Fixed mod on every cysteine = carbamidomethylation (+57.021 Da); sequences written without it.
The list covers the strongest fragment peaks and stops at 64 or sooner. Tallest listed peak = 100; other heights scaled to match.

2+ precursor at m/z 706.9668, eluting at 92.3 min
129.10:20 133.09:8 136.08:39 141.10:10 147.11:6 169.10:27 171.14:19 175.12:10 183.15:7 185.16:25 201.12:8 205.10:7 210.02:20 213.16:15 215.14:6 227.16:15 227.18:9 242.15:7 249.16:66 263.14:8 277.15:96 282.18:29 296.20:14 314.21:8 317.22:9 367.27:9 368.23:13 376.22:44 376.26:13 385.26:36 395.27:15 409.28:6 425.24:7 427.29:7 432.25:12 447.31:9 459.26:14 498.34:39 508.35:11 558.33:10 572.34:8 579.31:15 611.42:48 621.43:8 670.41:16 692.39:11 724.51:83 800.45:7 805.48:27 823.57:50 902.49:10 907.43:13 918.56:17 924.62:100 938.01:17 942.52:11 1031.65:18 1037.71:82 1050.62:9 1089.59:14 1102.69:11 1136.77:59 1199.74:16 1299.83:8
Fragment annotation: [(136.08, "immonium Y"), (175.12, "y1+"), (201.12, "internal-TV"), (215.14, "internal-LT"), (227.18, "internal-LL"), (249.16, "a2+"), (263.14, "internal-YV"), (277.15, "b2+"), (296.20, "internal-VLT-H2O"), (314.21, "internal-VLT"), (368.23, "y3-NH3+"), (376.22, "b3+"), (385.26, "y3+"), (427.29, "internal-LTVL"), (498.34, "y4+"), (572.34, "b5-H2O+"), (611.42, "y5+"), (724.51, "y6+"), (823.57, "y7+"), (924.62, "y8+"), (1037.71, "y9+"), (1136.77, "y10+"), (1299.83, "y11+")]
Leading candidate: IYVLTVLLLPIR
Probability: 0.99
Competing matches: -
Molecular formula: C70H121N15O15 | Matched intensity: 60% | Bond coverage: 10 of 11 | Neutral mass: 1411.919 Da
Probably co-isolated: IVPALILLFDGLK, charge 2, m/z 706.45; its peaks: y1+ 147.11, b2+ 213.16, y3+ 317.22, y4+ 432.25, y5+ 579.31, y6+ 692.39, y7+ 805.48, y8+ 918.56, y9+ 1031.65, y10+ 1102.69, y11+ 1199.74

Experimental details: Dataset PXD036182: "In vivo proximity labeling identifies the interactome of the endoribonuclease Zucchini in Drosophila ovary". The material is from Drosophila melanogaster. Experimental condition: material: ovary; genotype: transgenic Zucchini-TurboID; treatment: bait: Zucchini-TurboID; extract: streptavidin-enriched biotinylated peptides. The digest was prepared with trypsin. These are HCD spectra acquired on Orbitrap Eclipse.